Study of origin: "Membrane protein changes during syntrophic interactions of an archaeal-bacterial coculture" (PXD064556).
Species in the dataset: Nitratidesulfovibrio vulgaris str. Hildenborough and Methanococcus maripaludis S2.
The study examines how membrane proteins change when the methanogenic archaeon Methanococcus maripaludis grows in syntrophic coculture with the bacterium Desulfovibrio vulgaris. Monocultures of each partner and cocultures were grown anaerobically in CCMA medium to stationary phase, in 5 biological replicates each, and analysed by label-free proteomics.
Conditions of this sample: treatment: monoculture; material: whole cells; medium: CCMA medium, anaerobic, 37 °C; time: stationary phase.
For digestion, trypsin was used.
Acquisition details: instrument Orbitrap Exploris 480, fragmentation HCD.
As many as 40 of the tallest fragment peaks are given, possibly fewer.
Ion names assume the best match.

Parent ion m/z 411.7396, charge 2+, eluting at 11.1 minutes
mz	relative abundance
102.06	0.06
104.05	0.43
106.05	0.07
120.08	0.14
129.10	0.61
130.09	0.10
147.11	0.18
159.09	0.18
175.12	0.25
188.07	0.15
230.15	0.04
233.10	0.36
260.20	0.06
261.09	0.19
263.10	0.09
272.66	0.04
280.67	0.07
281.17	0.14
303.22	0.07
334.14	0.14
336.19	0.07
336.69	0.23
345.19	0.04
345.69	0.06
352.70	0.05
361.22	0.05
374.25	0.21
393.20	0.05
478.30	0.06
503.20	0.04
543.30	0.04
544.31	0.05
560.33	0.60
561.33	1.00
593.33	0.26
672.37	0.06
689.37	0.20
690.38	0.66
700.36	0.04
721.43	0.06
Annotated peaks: 147.11 y1 +K | 260.20 y2 +I | 478.30 y4 +FA | 593.33 y5 +D | 721.43 y6 +K | 361.22 y6^2 | 230.15 b2 +TK | 129.10 y1-18 | 130.09 y1-17 | 352.70 y6-17^2 | 120.08 F immonium
Sequences that fit:
1. TKDFAIK [90%]
Precursor error: -0.1 ppm
Protein match: Methanol dehydrogenase regulatory protein related protein (MMP0363, Q6M0A8)
Residues: 87-93
Species: Methanococcus maripaludis
Observed mass: 821.465 Da